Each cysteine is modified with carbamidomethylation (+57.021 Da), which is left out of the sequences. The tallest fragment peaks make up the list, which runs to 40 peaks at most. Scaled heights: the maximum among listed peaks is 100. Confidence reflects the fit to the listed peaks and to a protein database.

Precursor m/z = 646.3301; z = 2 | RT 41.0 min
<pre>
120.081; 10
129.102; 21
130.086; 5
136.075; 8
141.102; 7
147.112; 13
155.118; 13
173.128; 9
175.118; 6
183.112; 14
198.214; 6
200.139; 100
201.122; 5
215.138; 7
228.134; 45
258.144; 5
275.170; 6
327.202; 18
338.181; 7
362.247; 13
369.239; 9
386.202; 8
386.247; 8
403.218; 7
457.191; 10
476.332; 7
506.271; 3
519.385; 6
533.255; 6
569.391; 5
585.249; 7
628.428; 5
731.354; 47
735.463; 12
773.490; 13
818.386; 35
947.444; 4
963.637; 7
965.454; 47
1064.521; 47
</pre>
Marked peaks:
120.081  F immonium
129.102  y1-H2O
130.086  y1-NH3
147.112  y1
200.139  a2
228.134  b2
258.144  y2-NH3
275.170  y2
327.202  b3
386.202  y3-H2O
457.191  int(PTEE)
533.255  y4
585.249  int(PTEEQ)
731.354  y6
818.386  y7
947.444  y8-H2O
965.454  y8
1064.521  y9
Peptide call: NIVFSPTEEQK
Confidence: high
Modifications: none
Formula: C57H90N14O20
Calculated monoisotopic mass: 1290.6456 Da
Matched intensity: 71%
Bonds covered: 7 of 10
Species: Schistosoma mansoni
Measured neutral mass: 1290.646 Da

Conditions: Taxon: Schistosoma mansoni. Protein digestion was performed with trypsin. The spectra were recorded on Q Exactive HF.